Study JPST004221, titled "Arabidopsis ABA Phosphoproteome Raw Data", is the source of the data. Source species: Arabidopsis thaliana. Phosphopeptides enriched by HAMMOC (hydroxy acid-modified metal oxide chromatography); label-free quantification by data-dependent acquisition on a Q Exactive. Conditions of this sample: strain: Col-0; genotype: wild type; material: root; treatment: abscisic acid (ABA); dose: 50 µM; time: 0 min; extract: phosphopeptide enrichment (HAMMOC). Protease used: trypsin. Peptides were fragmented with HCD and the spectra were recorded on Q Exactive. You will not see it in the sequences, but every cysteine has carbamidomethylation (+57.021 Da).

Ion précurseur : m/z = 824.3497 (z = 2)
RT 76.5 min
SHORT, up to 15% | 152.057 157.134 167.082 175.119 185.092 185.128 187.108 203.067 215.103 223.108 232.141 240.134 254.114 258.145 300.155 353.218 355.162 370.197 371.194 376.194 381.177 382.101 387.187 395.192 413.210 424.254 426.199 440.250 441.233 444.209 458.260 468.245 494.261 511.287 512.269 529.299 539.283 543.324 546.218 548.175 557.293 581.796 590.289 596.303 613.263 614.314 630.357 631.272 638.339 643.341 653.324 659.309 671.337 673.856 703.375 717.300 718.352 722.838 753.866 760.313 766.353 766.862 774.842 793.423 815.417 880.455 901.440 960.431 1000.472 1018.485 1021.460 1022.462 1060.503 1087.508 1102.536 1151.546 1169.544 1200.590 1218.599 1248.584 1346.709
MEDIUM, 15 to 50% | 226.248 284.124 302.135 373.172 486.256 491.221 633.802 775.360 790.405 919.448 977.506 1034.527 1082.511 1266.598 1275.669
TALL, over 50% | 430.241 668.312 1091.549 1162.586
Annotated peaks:
668.312 → y13-H3PO4^2
775.360 → precursor-H3PO4^2
919.448 → y9
790.405 → y8
284.124 → b3-H3PO4
1266.598 → y12
491.221 → y5
1082.511 → y10
633.802 → y12^2
376.194 → y4
590.289 → y6
382.101 → b3
1169.544 → y11
187.108 → a2
717.300 → y13^2
703.375 → y7
760.313 → b7-H3PO4
232.141 → y2
215.103 → b2
175.119 → y1
548.175 → b5-H2O
960.431 → b9-H3PO4
381.177 → b4-H3PO4
631.272 → b6-H3PO4
901.440 → y9-H2O
1248.584 → y12-H2O
Candidate: DVS(ph)PSYESLVDGSGR, probability 0.99
Mods: phosphorylation on S3
Chemical formula: C65H103N18O30P
Theoretical neutral mass: 1646.6825 Da
Precursor mass error: +1.4 ppm
Intensity explained: 34%
Backbone bonds with an ion: 12 of 14
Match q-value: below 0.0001
Measured neutral mass: 1646.685 Da
Order taken from the database: D1-V2, G12-S13
Probable second peptide in the scan: DSVALAGGPSYSIPTGR [z=2] - b2 203.067, b3 302.135, b4 373.172, y4 430.241, b5 486.256, y5 543.324, b6 557.293, b7 614.314, y6 630.357, b8 671.337, y7 793.423, y8 880.455, y9 977.506, b11 1018.485, y10 1034.527, y11 1091.549, y12 1162.586, b13 1218.599, y13 1275.669, y14 1346.709